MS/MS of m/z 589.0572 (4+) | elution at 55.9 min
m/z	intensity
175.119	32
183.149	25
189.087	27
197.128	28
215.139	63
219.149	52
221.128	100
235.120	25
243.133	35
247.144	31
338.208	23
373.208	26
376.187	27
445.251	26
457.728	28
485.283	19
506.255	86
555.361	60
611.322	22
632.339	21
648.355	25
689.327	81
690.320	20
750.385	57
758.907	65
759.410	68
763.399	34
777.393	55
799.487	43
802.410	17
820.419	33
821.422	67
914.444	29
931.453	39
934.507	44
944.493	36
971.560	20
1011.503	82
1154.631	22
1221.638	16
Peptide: TSSASRPNFLAPLPHEMTQLR [90%]
Elemental formula: C102H165N31O31S
Calculated monoisotopic mass: 2352.2008 Da
Share of listed intensity explained: 25%
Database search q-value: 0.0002
Protein's organism: Mus musculus
Residues whose order the peaks leave open: T1-S2, S3-A11, P12-L13, M17-L20
Peak assignments: y1 at 175.119 | y5 at 648.355 | y6 at 777.393 | y7 at 914.444 | y7 2+ at 457.728 | y8 at 1011.503 | y8 2+ at 506.255 | y10 at 1221.638 | y10 2+ at 611.322 | b2 at 189.087

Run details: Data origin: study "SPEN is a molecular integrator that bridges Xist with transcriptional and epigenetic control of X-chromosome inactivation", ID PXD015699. The sample comes from Mus musculus. Sample conditions: material: nuclear extract; extract: GFP-trap immunoprecipitate. The peptides result from digestion with trypsin. The spectra come from Q Exactive HF-X, and fragmentation was by HCD.